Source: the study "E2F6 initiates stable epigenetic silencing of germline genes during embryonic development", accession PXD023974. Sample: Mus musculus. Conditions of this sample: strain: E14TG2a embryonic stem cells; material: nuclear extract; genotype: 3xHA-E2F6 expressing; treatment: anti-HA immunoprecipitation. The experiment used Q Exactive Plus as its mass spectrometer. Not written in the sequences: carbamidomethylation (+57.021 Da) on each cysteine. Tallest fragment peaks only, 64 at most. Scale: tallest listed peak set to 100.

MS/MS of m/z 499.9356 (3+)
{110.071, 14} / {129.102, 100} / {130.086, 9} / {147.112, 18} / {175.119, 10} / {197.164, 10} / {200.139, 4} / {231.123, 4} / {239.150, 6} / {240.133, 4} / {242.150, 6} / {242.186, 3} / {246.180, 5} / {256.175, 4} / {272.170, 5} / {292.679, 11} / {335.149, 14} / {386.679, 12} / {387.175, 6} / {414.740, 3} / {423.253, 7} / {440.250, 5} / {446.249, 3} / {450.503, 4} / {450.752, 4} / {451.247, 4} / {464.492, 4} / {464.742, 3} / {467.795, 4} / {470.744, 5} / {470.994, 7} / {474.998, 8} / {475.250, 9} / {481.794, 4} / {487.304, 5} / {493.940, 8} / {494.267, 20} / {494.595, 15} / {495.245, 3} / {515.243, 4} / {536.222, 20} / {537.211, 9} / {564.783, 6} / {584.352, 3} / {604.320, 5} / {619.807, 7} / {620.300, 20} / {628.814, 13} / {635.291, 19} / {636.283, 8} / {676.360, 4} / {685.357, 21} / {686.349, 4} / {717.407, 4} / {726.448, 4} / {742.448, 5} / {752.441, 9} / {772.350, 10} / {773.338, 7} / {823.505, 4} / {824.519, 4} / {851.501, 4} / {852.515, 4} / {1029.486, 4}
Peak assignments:
| m/z | ion |
|---|---|
| 175.119 | y1 |
| 335.149 | y2 |
| 536.222 | y4 |
| 635.291 | y5 |
| 772.350 | y6 |
| 386.679 | y6^2+ |
| 1029.486 | y8 |
| 515.243 | y8^2+ |
| 564.783 | y9^2+ |
| 628.814 | y10^2+ |
| 685.357 | y11^2+ |
| 242.186 | b2 |
| 726.448 | b6 |
| 481.794 | b8^2+ |
| 619.807 | y10-18^2+ |
| 620.300 | y10-17^2+ |
| 423.253 | b7-18^2+ |
| 494.267 | precursor-17^3+ |
| 110.071 | imm(H) |
| 387.175 | y6^2+ iso1 |
| 494.595 | precursor-17^3+ iso1 |
Rank 1: KIQVEKHVSNCR
Certainty: 0.99
Bonds covered: 9 of 11
Protein: Cell growth-regulating nucleolar protein (Lyar, Q08288)
Protein's organism: Mus musculus
Residues the ladder does not order: E5-K6, S9-N10